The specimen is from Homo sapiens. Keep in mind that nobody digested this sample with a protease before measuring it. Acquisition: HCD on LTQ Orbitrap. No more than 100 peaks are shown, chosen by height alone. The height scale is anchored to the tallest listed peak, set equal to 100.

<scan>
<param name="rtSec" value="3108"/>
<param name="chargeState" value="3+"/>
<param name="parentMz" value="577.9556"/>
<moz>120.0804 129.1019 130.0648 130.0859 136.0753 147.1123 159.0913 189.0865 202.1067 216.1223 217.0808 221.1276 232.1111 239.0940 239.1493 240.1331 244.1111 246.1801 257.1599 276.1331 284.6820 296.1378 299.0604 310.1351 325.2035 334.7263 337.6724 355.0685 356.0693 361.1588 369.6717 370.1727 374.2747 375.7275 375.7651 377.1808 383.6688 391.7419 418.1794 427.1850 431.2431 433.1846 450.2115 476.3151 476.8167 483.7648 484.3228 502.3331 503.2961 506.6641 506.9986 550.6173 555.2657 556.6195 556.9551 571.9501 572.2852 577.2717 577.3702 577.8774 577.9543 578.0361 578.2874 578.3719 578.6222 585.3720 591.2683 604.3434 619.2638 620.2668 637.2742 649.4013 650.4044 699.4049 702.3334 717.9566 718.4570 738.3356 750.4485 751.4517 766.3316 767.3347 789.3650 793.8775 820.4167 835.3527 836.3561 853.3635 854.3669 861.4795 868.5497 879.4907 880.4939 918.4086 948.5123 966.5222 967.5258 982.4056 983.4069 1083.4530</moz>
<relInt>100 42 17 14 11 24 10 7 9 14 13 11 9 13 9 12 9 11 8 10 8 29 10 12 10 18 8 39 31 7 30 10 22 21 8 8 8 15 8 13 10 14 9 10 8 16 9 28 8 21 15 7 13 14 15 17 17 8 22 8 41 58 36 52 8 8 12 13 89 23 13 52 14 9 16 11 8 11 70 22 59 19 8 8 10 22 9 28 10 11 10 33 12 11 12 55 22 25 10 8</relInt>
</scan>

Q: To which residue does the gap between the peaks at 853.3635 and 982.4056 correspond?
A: The gap equals 129.0421 and corresponds to glutamate (E), which has a residue mass of 129.0426.

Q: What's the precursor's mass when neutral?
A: Applying (m/z − 1.00728) × 3 yields 1730.845 Da.

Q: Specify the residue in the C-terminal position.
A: K, that is, lysine.

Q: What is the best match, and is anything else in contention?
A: M[Oxidation]REWFSETFQKVK
Confidence: 0.99

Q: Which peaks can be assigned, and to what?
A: 147.1123 (y_1); 246.1801 (y_2); 374.2747 (y_3); 502.3331 (y_4); 649.4013 (y_5); 325.2035 (y_5(2+)); 750.4485 (y_6); 375.7275 (y_6(2+)); 879.4907 (y_7); 966.5222 (y_8); 483.7648 (y_8(2+)); 433.1846 (b_3); 619.2638 (b_4); 310.1351 (b_4(2+)); 766.3316 (b_5); 383.6688 (b_5(2+)); 853.3635 (b_6); 427.1850 (b_6(2+)); 982.4056 (b_7); 1083.4530 (b_8); 129.1019 (y_1-18); 130.0859 (y_1-17); 484.3228 (y_4-18); 861.4795 (y_7-18); 431.2431 (y_7-18(2+)); 948.5123 (y_8-18); 555.2657 (b_4-64); 702.3334 (b_5-64); 789.3650 (b_6-64); 835.3527 (b_6-18); 418.1794 (b_6-18(2+)); 918.4086 (b_7-64); 591.2683 (a_4); 738.3356 (a_5); 556.6195 (precursor-64(3+)); 571.9501 (precursor-18(3+)); 577.9543 (precursor(3+)); 189.0865 (int SE-28); 217.0808 (int SE); 257.1599 (int QK); 276.1331 (int FQ); 377.1808 (int TFQ); 503.2961 (int FQKV); 120.0804 (Imm-F); 159.0913 (Imm-W); 556.9551 (precursor-64(3+)+i); 572.2852 (precursor-18(3+)+i); 578.2874 (precursor(3+)+i); 578.6222 (precursor(3+)+2i); 620.2668 (b_4+i); 650.4044 (y_5+i); 751.4517 (y_6+i); 767.3347 (b_5+i); 836.3561 (b_6-18+i); 854.3669 (b_6+i); 880.4939 (y_7+i); 967.5258 (y_8+i); 983.4069 (b_7+i)